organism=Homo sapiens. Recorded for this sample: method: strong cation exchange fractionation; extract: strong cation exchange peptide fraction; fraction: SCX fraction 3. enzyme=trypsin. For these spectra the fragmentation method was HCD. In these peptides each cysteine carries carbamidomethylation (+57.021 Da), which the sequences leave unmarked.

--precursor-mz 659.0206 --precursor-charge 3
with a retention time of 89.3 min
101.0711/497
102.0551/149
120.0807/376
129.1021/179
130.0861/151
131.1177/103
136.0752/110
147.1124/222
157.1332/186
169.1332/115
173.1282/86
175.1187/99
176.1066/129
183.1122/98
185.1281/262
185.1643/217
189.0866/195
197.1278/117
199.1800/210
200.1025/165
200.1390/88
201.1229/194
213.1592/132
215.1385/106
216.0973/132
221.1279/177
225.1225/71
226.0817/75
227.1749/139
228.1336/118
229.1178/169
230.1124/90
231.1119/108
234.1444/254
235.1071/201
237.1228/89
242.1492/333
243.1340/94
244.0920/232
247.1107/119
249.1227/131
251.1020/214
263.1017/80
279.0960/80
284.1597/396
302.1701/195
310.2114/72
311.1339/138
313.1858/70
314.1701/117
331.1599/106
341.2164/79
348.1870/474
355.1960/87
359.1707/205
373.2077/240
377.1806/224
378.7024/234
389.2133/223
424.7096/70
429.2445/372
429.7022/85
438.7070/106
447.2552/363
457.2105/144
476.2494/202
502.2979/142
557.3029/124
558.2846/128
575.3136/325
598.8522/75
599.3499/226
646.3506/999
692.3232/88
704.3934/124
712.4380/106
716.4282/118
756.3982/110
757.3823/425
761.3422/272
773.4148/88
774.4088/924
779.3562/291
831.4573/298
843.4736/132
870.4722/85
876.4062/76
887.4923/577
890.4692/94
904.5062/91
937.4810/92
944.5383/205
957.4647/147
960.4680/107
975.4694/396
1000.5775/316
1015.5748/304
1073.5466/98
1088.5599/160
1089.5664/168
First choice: FTQVTDSPVLLQAQVNSK 99%
PTMs: none
Monoisotopic mass: 1974.0422 Da
Share of listed intensity explained: 66%
Cleavages seen: 15 of 17
Protein match: Nebulin (NEB, P20929)
Position in protein: 502-519
Observed mass: 1974.040 Da
Residues the ladder does not order: F1-T2, T5-D6
What each peak is: immonium Q 101.0711, immonium F 120.0807, y1-H2O 129.1021, y1-NH3 130.0861, y1 147.1124, internal-PV-CO 169.1332, internal-VT-CO 173.1282, internal-VT-H2O 183.1122, internal-VL-CO 185.1643, internal-PV 197.1278, internal-LL-CO 199.1800, internal-QA 200.1025, internal-QV-CO 200.1390, internal-VT 201.1229, internal-VL 213.1592, a2 221.1279, internal-LL 227.1749, internal-QV 228.1336, internal-TQ 230.1124, b2-H2O 231.1119, y2 234.1444, internal-LQ 242.1492, b2 249.1227, internal-SPV 284.1597, internal-PVL 310.2114, internal-LQA 313.1858, y3-NH3 331.1599, y3 348.1870, b3-H2O 359.1707, b3 377.1806, y7-H2O++ 378.7024, y4-H2O 429.2445, y4 447.2552, b4 476.2494, y5-H2O 557.3029, y5-NH3 558.2846, y5 575.3136, y11++ 598.8522, y6 646.3506, b6 692.3232, y7-H2O 756.3982, y7-NH3 757.3823, b7-H2O 761.3422, y7 774.4088, b7 779.3562, y8-NH3 870.4722, b8 876.4062, y8 887.4923, b9-H2O 957.4647, b9 975.4694, y9 1000.5775, b10 1088.5599, b10 M+1 1089.5664